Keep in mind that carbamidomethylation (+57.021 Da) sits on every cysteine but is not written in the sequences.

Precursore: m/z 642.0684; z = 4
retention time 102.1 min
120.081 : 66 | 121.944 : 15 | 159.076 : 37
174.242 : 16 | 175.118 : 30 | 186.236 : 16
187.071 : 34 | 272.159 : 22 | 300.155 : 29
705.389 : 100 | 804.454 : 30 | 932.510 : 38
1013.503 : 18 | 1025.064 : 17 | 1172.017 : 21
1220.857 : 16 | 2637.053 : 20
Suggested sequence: DAILNVENFNDM(+15.99)IQQVSQTTLR
Match confidence: 90%
Modified residues: oxidation on M12
Calculated monoisotopic mass: 2564.2541 Da
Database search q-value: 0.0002
Source protein: Stomatin-like protein (NVIE_014050, A0A060HG84)
Residues: 138-159
Measured neutral mass: 2564.244 Da
Residues whose order the peaks leave open: D1-A2, L4-Q14, S17-L21
Assignments:
imm(F)	120.081
a2	159.076
y1	175.118
b2	187.071
a3	272.159
b3	300.155
y6	705.389
y7	804.454
y8	932.510

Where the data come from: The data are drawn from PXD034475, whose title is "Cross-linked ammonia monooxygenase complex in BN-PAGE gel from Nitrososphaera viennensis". Sampled organism(s): Nitrososphaera viennensis EN76. Recorded for this sample: strain: EN76; material: membrane protein complex (ammonia monooxygenase band); treatment: DSSO cross-linking; medium: freshwater medium with ammonium chloride and pyruvate, continuous culture; extract: DDM membrane extract, BN-PAGE band 7. Cleavage enzyme: trypsin. Setup: Q Exactive HF, HCD.